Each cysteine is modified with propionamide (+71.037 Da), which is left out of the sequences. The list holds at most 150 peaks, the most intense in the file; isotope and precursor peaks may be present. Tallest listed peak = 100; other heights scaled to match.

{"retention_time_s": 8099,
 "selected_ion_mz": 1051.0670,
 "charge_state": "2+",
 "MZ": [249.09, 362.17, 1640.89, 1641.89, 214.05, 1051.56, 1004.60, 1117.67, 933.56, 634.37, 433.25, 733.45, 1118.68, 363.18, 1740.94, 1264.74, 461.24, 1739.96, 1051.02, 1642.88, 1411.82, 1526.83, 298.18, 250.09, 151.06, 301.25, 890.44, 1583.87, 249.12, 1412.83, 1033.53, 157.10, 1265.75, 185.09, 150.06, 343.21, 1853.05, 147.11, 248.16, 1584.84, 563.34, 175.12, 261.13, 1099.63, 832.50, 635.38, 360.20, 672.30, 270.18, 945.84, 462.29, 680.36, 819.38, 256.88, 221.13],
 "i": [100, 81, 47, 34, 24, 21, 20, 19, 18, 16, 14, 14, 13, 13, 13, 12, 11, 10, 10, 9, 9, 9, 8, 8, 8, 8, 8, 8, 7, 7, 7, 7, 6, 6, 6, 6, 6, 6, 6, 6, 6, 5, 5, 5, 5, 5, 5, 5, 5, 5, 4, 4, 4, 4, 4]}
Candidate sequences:
1. TM[Oxidation]LVGGDFFLATVVATTLTK (prob. 0.99)
Mods: oxidation on M2 | Molecular formula: C96H157N21O29S | Monoisotopic mass: 2100.1177 Da | Precursor error: +0.8 ppm | Cleavages seen: 16 of 19 | Residues whose order the peaks leave open: T1-M2, T12-V13, T17-L18
Peak identities:
  249.09 b_2
  362.17 b_3
  1640.89 y_16
  1641.89 y_16 13C
  1004.60 y_10
  1117.67 y_11
  933.56 y_9
  634.37 y_6
  433.25 a_4
  733.45 y_7
  1118.68 y_11 13C
  363.18 b_3 13C
  1264.74 y_12
  461.24 b_4
  1739.96 y_17
  1411.82 y_13
  1526.83 y_14
  298.18 b_3-64
  250.09 b_2 13C
  1583.87 y_15
  1412.83 y_13 13C
  1033.53 b_10-64
  157.10 int. VG
  1265.75 y_12 13C
  185.09 b_2-64
  1853.05 y_18
  147.11 y_1
  248.16 y_2
  563.34 y_5
  261.13 int. M[Oxidation]L
  635.38 y_6 13C
  672.30 b_7-18
  462.29 y_4
  819.38 b_8-18

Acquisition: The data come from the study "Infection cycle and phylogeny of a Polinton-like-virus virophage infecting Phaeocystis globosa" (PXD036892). Sample details: method: Q Exactive HF. Proteins were digested with trypsin. Peptides were fragmented with HCD.